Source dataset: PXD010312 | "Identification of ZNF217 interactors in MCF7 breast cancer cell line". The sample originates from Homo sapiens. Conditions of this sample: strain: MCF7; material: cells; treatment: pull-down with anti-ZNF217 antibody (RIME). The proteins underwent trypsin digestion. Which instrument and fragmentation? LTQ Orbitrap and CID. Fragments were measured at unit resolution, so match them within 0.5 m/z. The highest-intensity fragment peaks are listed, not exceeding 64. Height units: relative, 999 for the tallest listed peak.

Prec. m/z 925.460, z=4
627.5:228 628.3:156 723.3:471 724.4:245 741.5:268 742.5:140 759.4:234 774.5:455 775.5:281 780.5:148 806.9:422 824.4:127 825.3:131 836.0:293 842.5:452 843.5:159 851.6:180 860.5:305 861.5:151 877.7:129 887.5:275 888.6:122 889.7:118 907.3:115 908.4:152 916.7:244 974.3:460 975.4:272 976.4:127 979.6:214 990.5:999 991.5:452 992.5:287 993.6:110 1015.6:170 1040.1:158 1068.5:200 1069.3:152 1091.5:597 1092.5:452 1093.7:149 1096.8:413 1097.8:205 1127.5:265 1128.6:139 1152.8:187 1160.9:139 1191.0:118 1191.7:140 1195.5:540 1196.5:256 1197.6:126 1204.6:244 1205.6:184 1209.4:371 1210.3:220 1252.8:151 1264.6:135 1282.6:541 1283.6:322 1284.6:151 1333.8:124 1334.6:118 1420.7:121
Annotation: y5+ 627.5; y6+ +F 774.5; y7+ +L 887.5; y8+ +Q 1015.6; y19++ 1096.8; y20++ +Q 1160.9; y21++ +P 1209.4; y22++ +S 1252.8; b8+ 780.5; b9+ +A 851.6; b10+ +Q 979.6; b12+ +TD 1195.5; b13+ +S 1282.6; b13-H2O+ 1264.6; b26-H2O++ 1333.8; y6+ M+1 775.5; y7+ M+1 888.6; b12+ M+1 1196.5; b13+ M+1 1283.6
Putative peptide: KTAFGTSSAQTDSPQGGMPSSREDFLQLFNLRPK - 0.90
Cleavages seen: 11 of 33
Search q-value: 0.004
Organism: Homo sapiens